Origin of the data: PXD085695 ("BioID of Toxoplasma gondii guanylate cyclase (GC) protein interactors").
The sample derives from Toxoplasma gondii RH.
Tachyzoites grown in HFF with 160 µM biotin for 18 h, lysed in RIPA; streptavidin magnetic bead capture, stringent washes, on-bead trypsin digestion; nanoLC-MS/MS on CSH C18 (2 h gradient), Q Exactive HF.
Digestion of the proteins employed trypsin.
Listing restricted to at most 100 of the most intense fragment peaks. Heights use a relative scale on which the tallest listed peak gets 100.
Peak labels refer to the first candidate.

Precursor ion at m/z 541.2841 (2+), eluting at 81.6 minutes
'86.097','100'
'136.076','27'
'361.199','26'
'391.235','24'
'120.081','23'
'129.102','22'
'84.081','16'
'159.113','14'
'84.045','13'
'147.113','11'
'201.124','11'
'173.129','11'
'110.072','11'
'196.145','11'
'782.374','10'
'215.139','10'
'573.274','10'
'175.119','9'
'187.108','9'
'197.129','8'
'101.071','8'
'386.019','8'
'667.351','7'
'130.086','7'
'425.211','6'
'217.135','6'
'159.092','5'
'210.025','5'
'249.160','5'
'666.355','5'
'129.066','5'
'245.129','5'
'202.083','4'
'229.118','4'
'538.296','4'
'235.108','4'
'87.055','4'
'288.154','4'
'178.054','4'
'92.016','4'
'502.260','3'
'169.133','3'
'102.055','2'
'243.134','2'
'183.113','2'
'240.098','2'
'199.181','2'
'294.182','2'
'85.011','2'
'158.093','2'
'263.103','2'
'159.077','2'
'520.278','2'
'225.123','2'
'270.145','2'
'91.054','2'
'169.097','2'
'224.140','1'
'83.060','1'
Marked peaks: immonium L/I (86.097), y3 (391.235), immonium F (120.081), y1-H2O (129.102), immonium K-NH3 (84.081), a2 (159.113), immonium E-H2O (84.045), y1 (147.113), internal SI (201.124), internal SI-CO (173.129), y6 (782.374), b2 (187.108), y5 (667.351), y1-NH3 (130.086), internal PF-CO (217.135), internal PF (245.129), internal ID (229.118), internal DF-CO (235.108), immonium E (102.055), internal SI-H2O (183.113), y2 (294.182), internal DF (263.103), y4 (520.278), b2-H2O (169.097)
ID: VSIDFEPFK, probability 99%
PTMs: none | Calculated monoisotopic mass: 1080.5492 Da | Mass error: +4.1 ppm | Intensity explained: 60% | Bonds covered: 7 of 8 | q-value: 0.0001